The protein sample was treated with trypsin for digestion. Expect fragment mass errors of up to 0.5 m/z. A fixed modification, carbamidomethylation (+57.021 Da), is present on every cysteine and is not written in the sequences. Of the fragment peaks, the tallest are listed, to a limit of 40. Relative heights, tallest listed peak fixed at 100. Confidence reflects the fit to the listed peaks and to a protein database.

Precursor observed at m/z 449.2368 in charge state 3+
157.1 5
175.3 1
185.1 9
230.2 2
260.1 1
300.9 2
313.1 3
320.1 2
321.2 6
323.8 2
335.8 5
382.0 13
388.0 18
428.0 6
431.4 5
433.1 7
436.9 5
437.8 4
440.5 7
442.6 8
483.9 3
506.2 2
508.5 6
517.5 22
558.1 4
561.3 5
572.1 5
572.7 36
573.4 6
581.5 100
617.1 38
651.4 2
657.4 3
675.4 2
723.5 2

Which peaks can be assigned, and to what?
{"517.5": "y8^2", "581.5": "y9^2", "617.1": "y10^2", "185.1": "b2", "313.1": "b3", "382.0": "y9-H2O^3", "388.0": "y6^2 or y9^3", "572.7": "y9-NH3^2 or y9-H2O^2"}

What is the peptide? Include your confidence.
LAQEEETEKLR
Posterior probability: 0.99

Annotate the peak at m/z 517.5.
The ion observed at m/z 517.5 is y8^2. It represents the last 8 residues (EEETEKLR), charge 2+.

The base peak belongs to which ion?
The signal at m/z 581.5 is annotated y9^2: the last 9 residues (QEEETEKLR), charge 2+.

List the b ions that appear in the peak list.
b2 and b3.